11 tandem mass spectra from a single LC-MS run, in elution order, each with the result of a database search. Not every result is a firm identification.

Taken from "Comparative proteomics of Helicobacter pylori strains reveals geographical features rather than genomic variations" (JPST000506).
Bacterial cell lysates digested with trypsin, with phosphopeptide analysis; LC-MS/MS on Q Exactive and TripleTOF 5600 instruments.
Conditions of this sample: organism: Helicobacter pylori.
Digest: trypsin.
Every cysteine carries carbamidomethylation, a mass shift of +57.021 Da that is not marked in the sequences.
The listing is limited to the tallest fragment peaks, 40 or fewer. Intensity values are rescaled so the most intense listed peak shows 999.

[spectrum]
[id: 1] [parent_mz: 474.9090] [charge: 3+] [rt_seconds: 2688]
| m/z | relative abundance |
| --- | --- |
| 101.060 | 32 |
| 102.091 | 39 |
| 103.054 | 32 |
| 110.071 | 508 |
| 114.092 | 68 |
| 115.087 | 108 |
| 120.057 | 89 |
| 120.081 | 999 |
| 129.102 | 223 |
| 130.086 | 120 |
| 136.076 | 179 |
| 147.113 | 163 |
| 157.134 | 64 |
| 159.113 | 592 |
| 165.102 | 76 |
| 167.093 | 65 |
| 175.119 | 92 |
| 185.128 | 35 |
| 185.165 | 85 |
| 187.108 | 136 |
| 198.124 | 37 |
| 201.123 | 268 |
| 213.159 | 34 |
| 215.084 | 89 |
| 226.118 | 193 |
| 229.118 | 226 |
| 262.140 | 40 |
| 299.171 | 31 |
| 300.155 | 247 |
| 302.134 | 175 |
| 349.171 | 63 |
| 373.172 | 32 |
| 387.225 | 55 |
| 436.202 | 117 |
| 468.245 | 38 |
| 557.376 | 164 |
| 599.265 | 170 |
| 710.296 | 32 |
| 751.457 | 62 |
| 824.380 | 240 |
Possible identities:
1. SVDIAIPQYSSDK - 0.99
Bond coverage: 8 of 12; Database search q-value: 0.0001; Order not fixed by the main ion series: S1-V2, I4-I6, P7-Q8
Assigned peaks: 159.113 a2, 300.155 int DIA, 824.380 y7, 129.102 y1-H2O, 136.076 imm(Y), 302.134 b3, 599.265 y5, 147.113 y1, 187.108 b2, 130.086 y1-NH3, 436.202 y4, 349.171 y3, 262.140 y2, 468.245 b5-H2O, 710.296 y6-NH3

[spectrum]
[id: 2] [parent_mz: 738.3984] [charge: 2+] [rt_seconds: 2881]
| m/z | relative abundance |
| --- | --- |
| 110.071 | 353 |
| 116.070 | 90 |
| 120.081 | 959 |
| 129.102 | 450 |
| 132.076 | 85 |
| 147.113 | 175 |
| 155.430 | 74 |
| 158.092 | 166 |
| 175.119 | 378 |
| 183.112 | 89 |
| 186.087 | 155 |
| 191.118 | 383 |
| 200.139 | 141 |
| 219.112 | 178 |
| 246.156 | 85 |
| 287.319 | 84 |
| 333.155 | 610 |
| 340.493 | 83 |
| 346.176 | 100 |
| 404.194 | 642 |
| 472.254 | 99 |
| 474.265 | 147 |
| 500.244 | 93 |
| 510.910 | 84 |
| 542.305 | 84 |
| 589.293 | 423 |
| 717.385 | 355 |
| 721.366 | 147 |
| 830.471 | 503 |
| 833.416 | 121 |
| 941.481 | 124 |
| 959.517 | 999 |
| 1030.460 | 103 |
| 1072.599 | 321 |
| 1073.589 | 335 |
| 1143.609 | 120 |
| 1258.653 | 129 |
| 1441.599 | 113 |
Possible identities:
1. AFNAIELKDEVAR - 0.99
Bond coverage: 10 of 12; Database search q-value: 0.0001; Order not fixed by the main ion series: A1-F2, E10-V11
Assigned peaks: 959.517 y8, 120.081 imm(F), 404.194 b4, 333.155 b3, 830.471 y7, 589.293 y5, 191.118 a2, 175.119 y1, 717.385 y6, 1072.599 y9, 219.112 b2, 158.092 y1-NH3, 186.087 int NA, 474.265 y4, 246.156 y2

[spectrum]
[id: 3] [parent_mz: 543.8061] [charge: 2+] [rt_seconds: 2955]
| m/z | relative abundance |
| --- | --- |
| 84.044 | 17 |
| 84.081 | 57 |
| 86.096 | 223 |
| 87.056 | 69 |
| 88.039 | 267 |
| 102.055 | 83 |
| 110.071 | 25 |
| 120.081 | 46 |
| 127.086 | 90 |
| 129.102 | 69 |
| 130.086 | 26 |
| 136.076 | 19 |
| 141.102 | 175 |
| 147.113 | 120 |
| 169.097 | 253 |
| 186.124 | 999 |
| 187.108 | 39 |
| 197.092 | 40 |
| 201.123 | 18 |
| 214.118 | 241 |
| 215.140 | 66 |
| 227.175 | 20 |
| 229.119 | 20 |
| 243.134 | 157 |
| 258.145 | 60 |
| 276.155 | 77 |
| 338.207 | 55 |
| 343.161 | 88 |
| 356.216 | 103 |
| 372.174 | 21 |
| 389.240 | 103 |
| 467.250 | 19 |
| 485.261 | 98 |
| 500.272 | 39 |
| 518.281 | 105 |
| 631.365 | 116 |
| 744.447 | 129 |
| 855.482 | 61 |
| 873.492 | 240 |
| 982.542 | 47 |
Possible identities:
1. NVELIELEK - 0.99
Bond coverage: 7 of 8; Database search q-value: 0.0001; Order not fixed by the main ion series: N1-V2
Assigned peaks: 186.124 a2, 214.118 b2, 873.492 y7, 86.096 imm(L/I), 243.134 int EL, 744.447 y6, 147.113 y1, 631.365 y5, 518.281 y4, 356.216 int ELI, 389.240 y3, 485.261 int ELIE, 343.161 b3, 102.055 imm(E), 276.155 y2, 87.056 a1, 129.102 y1-H2O, 215.140 int EL-CO, 855.482 y7-H2O, 258.145 y2-H2O, 84.081 imm(K-NH3), 338.207 int ELI-H2O, 197.092 b2-NH3, 500.272 y4-H2O, 130.086 y1-NH3, 372.174 int ELE, 227.175 int LI, 229.119 int VE, 201.123 int VE-CO, 84.044 imm(E-H2O)

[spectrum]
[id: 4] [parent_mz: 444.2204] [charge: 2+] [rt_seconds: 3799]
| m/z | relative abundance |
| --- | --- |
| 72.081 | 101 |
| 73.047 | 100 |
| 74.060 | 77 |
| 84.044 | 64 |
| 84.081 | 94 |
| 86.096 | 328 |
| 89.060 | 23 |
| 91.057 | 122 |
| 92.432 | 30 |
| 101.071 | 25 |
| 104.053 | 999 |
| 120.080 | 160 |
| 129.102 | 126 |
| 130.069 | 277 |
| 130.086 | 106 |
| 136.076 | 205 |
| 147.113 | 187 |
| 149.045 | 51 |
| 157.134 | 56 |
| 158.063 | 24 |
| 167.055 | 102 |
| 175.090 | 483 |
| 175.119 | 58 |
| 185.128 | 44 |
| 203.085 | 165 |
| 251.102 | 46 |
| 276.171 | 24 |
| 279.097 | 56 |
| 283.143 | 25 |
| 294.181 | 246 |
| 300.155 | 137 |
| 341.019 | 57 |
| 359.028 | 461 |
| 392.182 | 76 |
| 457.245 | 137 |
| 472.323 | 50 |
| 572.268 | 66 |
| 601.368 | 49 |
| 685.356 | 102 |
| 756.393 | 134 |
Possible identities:
1. MALDYFK - 0.99
Bond coverage: 6 of 6; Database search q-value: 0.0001; Order not fixed by the main ion series: none
Assigned peaks: 104.053 imm(M), 175.090 a2, 86.096 imm(L/I), 294.181 y2, 136.076 imm(Y), 147.113 y1, 203.085 b2, 120.080 imm(F), 300.155 int ALD, 457.245 y3, 756.393 y6, 129.102 y1-H2O, 130.086 y1-NH3, 685.356 y5, 84.081 imm(K-NH3), 392.182 int LDY, 572.268 y4, 157.134 int AL-CO, 279.097 int DY, 251.102 int DY-CO, 185.128 int AL, 276.171 y2-H2O

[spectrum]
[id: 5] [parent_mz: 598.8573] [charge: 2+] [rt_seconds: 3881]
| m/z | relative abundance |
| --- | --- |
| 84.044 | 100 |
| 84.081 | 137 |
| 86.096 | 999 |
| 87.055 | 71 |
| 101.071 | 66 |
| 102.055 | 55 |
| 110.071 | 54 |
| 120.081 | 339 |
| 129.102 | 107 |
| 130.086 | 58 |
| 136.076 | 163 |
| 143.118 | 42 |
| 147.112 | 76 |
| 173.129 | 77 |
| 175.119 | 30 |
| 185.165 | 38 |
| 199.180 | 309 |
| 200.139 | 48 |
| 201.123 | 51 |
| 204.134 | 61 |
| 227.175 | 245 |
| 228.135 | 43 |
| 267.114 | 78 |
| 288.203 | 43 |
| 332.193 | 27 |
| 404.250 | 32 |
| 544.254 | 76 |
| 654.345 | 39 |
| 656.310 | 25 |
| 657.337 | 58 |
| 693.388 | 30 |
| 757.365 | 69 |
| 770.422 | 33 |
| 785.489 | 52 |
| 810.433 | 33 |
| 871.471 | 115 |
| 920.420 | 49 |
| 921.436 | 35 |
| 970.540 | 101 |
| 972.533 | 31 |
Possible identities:
1. ILVTLLHEMK - 0.99
Bond coverage: 6 of 9; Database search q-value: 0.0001; Order not fixed by the main ion series: H7-M9
Assigned peaks: 86.096 imm(L/I), 199.180 a2, 227.175 b2, 84.081 imm(K-NH3), 871.471 y7, 129.102 y1-H2O, 970.540 y8, 84.044 imm(E-H2O), 173.129 int VT-CO, 147.112 y1, 544.254 y4, 130.086 y1-NH3, 657.337 y5, 102.055 imm(E), 110.071 imm(H), 201.123 int VT, 770.422 y6

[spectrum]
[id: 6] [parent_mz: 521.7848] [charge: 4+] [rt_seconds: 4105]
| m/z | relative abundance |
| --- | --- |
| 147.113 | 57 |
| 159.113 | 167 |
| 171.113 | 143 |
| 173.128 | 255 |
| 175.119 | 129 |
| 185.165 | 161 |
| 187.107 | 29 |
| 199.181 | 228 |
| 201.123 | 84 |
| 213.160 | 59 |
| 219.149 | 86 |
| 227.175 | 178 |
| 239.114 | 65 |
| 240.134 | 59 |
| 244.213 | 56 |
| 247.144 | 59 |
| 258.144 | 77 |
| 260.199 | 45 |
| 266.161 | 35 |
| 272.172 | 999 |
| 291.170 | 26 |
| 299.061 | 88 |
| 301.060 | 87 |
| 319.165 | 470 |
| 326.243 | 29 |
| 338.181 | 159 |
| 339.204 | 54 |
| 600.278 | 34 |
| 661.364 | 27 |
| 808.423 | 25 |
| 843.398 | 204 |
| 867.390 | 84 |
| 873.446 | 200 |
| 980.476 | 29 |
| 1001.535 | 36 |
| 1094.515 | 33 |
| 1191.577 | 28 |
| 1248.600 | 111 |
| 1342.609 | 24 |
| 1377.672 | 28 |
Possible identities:
1. LGLSVFVETHKPDYTHLK - 0.90
Bond coverage: 6 of 17; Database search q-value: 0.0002; Order not fixed by the main ion series: L1-G2, L3-H10, P12-D13, Y14-H16
Assigned peaks: 873.446 y7, 171.113 b2, 147.113 y1, 260.199 y2, 1001.535 y8, 661.364 y5

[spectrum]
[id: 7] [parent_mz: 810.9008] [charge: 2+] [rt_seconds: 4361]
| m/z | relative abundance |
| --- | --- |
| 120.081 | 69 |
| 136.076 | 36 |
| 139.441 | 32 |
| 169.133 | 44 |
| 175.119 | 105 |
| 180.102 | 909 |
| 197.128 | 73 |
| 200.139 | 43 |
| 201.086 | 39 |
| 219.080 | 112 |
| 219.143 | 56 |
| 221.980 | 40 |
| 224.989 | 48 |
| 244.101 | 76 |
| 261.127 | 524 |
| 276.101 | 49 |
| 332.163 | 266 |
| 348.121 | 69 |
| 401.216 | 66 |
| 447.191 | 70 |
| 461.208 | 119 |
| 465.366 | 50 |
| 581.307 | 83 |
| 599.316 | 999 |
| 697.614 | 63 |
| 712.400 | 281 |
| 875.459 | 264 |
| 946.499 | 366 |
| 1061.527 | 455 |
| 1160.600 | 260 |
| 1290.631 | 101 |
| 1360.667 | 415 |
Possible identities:
1. LM[Oxidation]AEVDAYIPTPER - 0.99
Bond coverage: 10 of 13; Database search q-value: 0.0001; Species: Helicobacter pylori; Order not fixed by the main ion series: L1-M2, P10-T11, P12-E13
Assigned peaks: 599.316 y5, 261.127 b2, 1061.527 y9, 1360.667 y12, 946.499 y8, 712.400 y6, 332.163 b3, 875.459 y7, 1160.600 y10, 461.208 b4, 219.080 int M[Oxidation]A, 175.119 y1, 581.307 y5-H2O, 197.128 b2-CH4SO, 447.191 int M[Oxidation]AEV, 348.121 int M[Oxidation]AE, 401.216 y3, 201.086 int AE, 136.076 imm(Y)

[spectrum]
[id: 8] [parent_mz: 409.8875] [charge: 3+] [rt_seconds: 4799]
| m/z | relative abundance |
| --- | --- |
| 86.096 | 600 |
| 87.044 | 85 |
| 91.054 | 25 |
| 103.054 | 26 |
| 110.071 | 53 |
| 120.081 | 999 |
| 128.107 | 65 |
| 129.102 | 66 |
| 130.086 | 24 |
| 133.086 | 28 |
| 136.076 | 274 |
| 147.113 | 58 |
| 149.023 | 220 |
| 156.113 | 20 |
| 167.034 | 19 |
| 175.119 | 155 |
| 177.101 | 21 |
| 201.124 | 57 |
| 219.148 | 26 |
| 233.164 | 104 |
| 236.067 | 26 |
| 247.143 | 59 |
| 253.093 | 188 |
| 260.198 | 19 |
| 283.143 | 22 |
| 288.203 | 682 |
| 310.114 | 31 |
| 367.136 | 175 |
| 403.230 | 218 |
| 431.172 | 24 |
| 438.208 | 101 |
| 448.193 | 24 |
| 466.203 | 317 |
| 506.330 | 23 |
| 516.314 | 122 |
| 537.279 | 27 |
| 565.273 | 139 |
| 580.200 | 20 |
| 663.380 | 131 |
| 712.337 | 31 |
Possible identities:
1. DHGGVVFIDLR - 0.99
Bond coverage: 9 of 10; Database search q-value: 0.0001; Species: Helicobacter pylori; Order not fixed by the main ion series: D1-H2
Assigned peaks: 120.081 imm(F), 288.203 y2, 86.096 imm(L/I), 466.203 b5, 403.230 y3, 253.093 b2, 367.136 b4, 175.119 y1, 565.273 b6, 663.380 y5, 516.314 y4, 438.208 a5, 247.143 int VF, 110.071 imm(H), 310.114 b3, 712.337 b7, 537.279 a6, 219.148 int VF-CO, 448.193 b5-H2O, 283.143 b6++

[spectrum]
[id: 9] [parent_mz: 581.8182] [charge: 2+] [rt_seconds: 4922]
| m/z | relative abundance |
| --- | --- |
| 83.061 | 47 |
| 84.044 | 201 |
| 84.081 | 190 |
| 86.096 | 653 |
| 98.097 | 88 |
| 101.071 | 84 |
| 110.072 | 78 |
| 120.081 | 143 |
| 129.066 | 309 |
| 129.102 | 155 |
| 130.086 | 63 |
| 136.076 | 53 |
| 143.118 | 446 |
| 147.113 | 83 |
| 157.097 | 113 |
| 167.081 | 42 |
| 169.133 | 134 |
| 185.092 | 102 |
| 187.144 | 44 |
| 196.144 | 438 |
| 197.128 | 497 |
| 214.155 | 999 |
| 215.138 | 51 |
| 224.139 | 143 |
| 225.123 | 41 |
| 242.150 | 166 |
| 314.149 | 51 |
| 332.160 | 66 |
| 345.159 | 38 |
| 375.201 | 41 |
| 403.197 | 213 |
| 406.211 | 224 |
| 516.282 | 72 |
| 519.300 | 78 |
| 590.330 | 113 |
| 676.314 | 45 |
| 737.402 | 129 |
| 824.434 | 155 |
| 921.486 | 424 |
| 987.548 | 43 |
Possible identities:
1. QIPSFAICVK - 0.99
Bond coverage: 7 of 9; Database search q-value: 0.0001; Order not fixed by the main ion series: Q1-I2, C8-V9
Assigned peaks: 214.155 a2, 86.096 imm(L/I), 921.486 y8, 406.211 y3, 403.197 int PSFA, 84.044 imm(Q-NH3), 84.081 imm(K-NH3), 242.150 b2, 129.102 y1-H2O, 824.434 y7, 224.139 b2-H2O, 120.081 imm(F), 737.402 y6, 590.330 y5, 157.097 int PS-CO, 185.092 int PS, 101.071 a1, 147.113 y1, 519.300 y4, 516.282 int PSFAI, 332.160 int PSF, 130.086 y1-NH3, 314.149 int PSF-H2O, 676.314 int PSFAIC, 167.081 int PS-H2O, 225.123 b2-NH3, 345.159 int AIC

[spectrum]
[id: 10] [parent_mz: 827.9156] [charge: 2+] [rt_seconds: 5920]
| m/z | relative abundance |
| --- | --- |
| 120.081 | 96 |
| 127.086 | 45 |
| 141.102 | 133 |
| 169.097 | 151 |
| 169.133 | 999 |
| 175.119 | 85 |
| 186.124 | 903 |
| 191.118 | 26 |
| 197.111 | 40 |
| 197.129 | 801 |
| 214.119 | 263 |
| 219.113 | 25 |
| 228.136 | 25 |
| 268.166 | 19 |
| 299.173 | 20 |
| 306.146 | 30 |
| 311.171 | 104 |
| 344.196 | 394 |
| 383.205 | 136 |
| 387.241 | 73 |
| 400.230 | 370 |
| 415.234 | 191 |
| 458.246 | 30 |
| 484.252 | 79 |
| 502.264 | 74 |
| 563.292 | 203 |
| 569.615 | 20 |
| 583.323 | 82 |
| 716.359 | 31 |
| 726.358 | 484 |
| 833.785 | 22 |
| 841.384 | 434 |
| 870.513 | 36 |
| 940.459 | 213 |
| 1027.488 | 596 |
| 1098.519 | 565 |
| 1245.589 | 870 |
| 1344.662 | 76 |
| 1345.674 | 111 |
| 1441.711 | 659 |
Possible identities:
1. NVPVFASVDYYPQR - 0.99
Bond coverage: 11 of 13; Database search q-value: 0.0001; Species: Helicobacter pylori; Order not fixed by the main ion series: N1-V2, P12-Q13
Assigned peaks: 169.133 int VP-CO, 186.124 a2, 1245.589 y10, 197.129 int VP, 1441.711 y12, 1027.488 y8, 1098.519 y9, 726.358 y5, 841.384 y6, 344.196 int PVF, 400.230 y3, 214.119 b2, 940.459 y7, 563.292 y4, 415.234 int PVFA, 383.205 y3-NH3, 1345.674 y11 isotope, 311.171 b3, 120.081 imm(F), 175.119 y1, 1344.662 y11, 502.264 int PVFAS, 306.146 int FAS, 191.118 int FA-CO, 219.113 int FA

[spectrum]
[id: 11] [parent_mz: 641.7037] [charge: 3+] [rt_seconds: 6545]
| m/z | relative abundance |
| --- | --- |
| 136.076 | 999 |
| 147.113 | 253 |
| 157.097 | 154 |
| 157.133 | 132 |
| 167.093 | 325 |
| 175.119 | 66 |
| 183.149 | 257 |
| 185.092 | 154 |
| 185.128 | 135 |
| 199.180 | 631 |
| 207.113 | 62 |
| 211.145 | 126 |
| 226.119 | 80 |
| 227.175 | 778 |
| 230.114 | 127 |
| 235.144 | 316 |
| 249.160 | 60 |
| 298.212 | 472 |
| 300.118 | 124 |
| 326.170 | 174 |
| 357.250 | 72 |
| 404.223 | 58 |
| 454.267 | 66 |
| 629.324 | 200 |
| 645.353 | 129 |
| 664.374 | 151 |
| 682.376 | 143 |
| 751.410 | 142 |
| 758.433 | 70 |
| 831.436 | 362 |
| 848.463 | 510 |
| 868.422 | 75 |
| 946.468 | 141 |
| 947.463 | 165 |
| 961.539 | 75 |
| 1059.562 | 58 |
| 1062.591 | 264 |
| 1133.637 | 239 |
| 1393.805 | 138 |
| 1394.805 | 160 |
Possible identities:
1. LIALPIDKIDPTHSYVK - 0.45
2. LLALPIDKIDPTHSYVK - 0.45
These differ only by I and L, which have the same mass.
Assigned peaks (best match): 136.076 imm(Y), 227.175 b2, 199.180 a2, 298.212 b3, 831.436 y7, 183.149 int LP-CO, 147.113 y1, 326.170 int PID, 947.463 y8 isotope, 682.376 int PIDKID, 946.468 y8, 185.128 int IA, 157.133 int IA-CO, 211.145 int LP, 454.267 int PIDK